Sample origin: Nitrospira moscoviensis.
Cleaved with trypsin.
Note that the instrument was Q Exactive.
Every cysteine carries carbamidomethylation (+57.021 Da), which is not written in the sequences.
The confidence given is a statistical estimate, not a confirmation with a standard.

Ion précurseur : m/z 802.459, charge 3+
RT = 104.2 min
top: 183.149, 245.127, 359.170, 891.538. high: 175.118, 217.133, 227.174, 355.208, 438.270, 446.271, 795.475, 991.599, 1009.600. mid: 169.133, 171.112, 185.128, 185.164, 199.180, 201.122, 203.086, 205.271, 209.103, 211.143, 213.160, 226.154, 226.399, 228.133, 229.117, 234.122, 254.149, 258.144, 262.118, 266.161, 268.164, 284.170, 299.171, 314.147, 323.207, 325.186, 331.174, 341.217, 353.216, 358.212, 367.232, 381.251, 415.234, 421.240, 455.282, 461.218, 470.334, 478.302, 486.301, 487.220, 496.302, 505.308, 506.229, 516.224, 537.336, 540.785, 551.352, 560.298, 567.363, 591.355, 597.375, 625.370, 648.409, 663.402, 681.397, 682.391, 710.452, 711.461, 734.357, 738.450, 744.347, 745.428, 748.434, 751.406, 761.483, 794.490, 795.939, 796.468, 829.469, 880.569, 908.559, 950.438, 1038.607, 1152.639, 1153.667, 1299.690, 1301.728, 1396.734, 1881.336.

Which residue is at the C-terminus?
Lysine (K).

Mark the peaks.
217.133: a2
245.127: b2
266.161: y2-H2O
268.164: int PIG
284.170: y2
325.186: int PLN
341.217: int LNL
355.208: y3
358.212: b3
359.170: int PFN
381.251: int IGPI
415.234: b4
438.270: int PLNL
446.271: y8²⁺
478.302: int PIGPI
537.336: int PLNLV
567.363: y5
597.375: a6
625.370: b6
681.397: y6
738.450: b7
794.490: y7
795.475: b8
796.468: prec-H2O³⁺
880.569: a9
891.538: y8
908.559: b9
991.599: b10-H2O
1009.600: b10
1038.607: y9
1152.639: y10

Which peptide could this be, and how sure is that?
FPIGPILGITPFNFPLNLVAHK
Match probability: 90%
Alternatives: PFIGPILGITPFNFPLNLVAHK (10%)
The order of two neighbouring residues is in doubt.

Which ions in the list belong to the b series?
b2, b3, b4, b6, b7, b8, b9 and b10.

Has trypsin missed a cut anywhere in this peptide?
None.

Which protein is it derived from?
NAD-dependent aldehyde dehydrogenase (NITMOv2_4299, A0A0K2GIB6), residues 141 to 162.